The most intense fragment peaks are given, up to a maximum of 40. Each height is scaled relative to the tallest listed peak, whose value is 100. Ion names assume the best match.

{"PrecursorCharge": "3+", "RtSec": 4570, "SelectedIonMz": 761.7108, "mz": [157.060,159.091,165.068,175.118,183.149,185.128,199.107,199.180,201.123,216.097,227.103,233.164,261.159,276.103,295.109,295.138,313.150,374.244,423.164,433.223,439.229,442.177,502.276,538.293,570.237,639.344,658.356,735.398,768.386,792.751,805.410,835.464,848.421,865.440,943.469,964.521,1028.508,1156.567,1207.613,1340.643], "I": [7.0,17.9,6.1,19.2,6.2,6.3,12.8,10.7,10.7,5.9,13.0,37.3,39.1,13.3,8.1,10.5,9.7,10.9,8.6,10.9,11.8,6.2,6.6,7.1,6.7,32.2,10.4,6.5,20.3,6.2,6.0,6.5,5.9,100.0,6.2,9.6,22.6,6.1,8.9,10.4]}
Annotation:
| m/z | ion |
|---|---|
| 865.440 | y7 |
| 261.159 | b2 |
| 233.164 | a2 |
| 639.344 | y5 |
| 1028.508 | y8 |
| 768.386 | y6 |
| 175.118 | y1 |
| 276.103 | int. M(ox)Q |
| 227.103 | int. PE |
| 199.107 | int. PE-CO |
| 439.229 | y3 |
| 433.223 | y7++ |
| 374.244 | b3 |
| 201.123 | int. TV |
| 295.138 | int. QPS-H2O |
| 1340.643 | y11 |
| 313.150 | int. QPS |
| 295.109 | int. FM(ox) |
| 538.293 | y4 |
| 570.237 | int. FFM(ox)Q |
| 442.177 | int. FFM(ox) |
| 943.469 | b7 |
| 1156.567 | y9 |
| 216.097 | int. SQ |
What it could be:
* FLLFFM(ox)QPSQYPETVYTR | very high
Calculated monoisotopic mass: 2282.1082 Da
Mass error: +1.0 ppm
Intensity explained: 77%
Backbone bonds with an ion: 11 of 17
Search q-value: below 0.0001
Species: Phaeodactylum tricornutum
Observed mass: 2282.111 Da
Order not shown by the fragments: F1-L2, F4-Q7, P8-S9, Y16-T17

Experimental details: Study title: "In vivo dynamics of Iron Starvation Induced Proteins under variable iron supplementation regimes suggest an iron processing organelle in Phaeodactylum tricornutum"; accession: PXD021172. The material is from Phaeodactylum tricornutum. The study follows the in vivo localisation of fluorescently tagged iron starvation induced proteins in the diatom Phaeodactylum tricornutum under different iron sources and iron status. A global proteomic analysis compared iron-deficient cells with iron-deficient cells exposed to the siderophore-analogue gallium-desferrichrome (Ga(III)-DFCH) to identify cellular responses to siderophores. Conditions of this sample: material: cells. Proteolytic enzyme: trypsin. Note that the instrument was Q Exactive Plus.